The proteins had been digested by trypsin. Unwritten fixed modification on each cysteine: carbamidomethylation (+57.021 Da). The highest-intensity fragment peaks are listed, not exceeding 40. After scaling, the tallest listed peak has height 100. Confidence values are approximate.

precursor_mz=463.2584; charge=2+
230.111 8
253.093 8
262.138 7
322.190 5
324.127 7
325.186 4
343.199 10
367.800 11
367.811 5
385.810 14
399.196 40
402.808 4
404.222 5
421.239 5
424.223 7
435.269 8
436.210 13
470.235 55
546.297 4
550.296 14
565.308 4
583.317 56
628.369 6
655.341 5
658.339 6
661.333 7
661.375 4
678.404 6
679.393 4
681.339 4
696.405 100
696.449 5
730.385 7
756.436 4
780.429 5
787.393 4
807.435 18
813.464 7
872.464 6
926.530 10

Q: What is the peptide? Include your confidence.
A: TQLIAHDK
Assignment confidence: 99%

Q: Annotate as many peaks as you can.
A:
* 230.11 = b2
* 253.09 = internal HD
* 262.14 = y2
* 324.13 = internal AHD
* 325.19 = b3-H2O
* 343.20 = b3
* 399.20 = y3
* 404.22 = y7-NH3++
* 435.27 = internal LIAH
* 470.24 = y4
* 565.31 = y5-H2O
* 583.32 = y5
* 678.40 = y6-H2O
* 696.41 = y6
* 807.44 = y7-NH3